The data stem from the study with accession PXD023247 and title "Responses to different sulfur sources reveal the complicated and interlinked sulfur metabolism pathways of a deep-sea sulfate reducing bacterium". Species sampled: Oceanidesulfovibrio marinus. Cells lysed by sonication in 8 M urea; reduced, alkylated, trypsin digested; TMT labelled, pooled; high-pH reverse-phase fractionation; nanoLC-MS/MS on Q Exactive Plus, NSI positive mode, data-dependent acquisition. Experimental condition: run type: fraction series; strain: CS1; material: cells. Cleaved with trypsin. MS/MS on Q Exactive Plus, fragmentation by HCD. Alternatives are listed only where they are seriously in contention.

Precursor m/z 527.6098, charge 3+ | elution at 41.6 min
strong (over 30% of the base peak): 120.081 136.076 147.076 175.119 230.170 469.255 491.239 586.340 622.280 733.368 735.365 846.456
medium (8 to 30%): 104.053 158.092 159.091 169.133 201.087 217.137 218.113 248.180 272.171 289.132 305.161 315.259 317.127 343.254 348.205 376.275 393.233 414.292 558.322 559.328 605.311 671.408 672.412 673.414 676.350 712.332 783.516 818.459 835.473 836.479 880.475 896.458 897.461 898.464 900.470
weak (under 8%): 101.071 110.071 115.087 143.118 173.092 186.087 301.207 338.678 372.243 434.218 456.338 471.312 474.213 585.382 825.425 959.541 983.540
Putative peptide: [TMT6plex]-YPDAGIIMGQMR [high]
PTMs: a TMT 6/10/11-plex tag on the N-terminus
Formula: C66[13C]4H114N17[15N]O19S2
Monoisotopic mass: 1579.8054 Da
Mass error: +1.4 ppm
Backbone bonds with an ion: 9 of 11
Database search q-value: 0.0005
From protein: Glycosyltransferase family 2 protein (DQK91_07770, A0A6P1ZHG8)
Residues: 116-127
Organism: Oceanidesulfovibrio marinus
Measured neutral mass: 1579.808 Da
Residues the ladder does not order: P2-D3, Q10-M11
Fragment assignments: 101.07 immonium Q, 104.05 immonium M, 136.08 immonium Y, 158.09 y1-NH3, 175.12 y1, 186.09 internal GQ, 230.17 tag ion, 289.13 y2-NH3, 317.13 internal MGQ, 393.23 b1, 434.22 y3, 474.21 y4-NH3, 491.24 y4, 605.31 b3, 622.28 y5, 676.35 b4, 733.37 b5, 735.37 y6, 818.46 a6, 846.46 b6, 959.54 b7
Another precursor seems to contribute: [TMT6plex]-IGADFFR (2+), giving 469.26 y3, 471.31 b3, 586.34 b4, 880.48 b6